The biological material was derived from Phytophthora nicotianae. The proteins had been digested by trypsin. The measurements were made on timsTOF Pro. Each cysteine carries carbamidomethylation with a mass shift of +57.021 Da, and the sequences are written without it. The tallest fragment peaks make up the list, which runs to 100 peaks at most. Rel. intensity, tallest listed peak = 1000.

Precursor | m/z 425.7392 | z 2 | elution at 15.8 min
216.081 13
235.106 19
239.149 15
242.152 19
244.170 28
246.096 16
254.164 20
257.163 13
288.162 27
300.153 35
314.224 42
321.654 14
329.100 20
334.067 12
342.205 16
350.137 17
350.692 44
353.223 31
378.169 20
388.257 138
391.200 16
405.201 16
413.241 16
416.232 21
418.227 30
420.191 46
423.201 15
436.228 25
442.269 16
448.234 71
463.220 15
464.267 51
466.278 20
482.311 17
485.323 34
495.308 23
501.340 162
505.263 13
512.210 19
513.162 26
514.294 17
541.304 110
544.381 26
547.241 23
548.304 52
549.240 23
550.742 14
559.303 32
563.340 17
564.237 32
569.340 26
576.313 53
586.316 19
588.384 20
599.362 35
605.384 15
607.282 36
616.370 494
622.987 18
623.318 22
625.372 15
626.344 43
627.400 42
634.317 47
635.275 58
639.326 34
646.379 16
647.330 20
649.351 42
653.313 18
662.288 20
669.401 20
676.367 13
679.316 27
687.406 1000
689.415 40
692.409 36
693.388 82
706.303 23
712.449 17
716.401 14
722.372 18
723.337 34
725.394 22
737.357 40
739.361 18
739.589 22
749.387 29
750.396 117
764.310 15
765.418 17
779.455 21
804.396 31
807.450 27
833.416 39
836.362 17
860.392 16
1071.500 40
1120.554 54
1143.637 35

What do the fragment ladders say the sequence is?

For precursor m/z 425.7392 and charge 2+: neutral mass 849.464 Da.

y fragments, read from the C-terminus, starting with one water and one proton (19.018):
y(n) 388.257: +369.239 = an unassigned stretch
y(n) 501.340: +113.083 = L/I
y(n) 616.370: +115.030 = D
y(n) 687.406: +71.036 = A
Subtracting the last y ion from MH+: 163.07 = Y

From a start of one proton (1.007), the b ions read from the N-terminal end:
b2 235.106: +234.099 = maybe A + Y, or F + S, or H + P; order not shown
b3 350.137: +115.031 = D
b4 463.220: +113.083 = L/I
b5 576.313: +113.093 = L/I
From the last b ion up to MH+ less water: 256.15 = maybe K + Q; order not shown

Partial sequence: YADLL[256.15 Da]. Any L could be I.

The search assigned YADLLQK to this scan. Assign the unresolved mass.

The gap of 256.15 is QK, calculated 256.154.
Whole peptide: calculated 849.460 Da, measured 849.464.

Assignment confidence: confident
Fragment annotation:
235.106,b2+
242.152,internal LQ
257.163,y2-H2O+
342.205,internal DLL
350.137,b3+
388.257,y3+
413.241,internal ADLL
463.220,b4+
501.340,y4+
576.313,b5+
616.370,y5+
669.401,y6-H2O+
687.406,y6+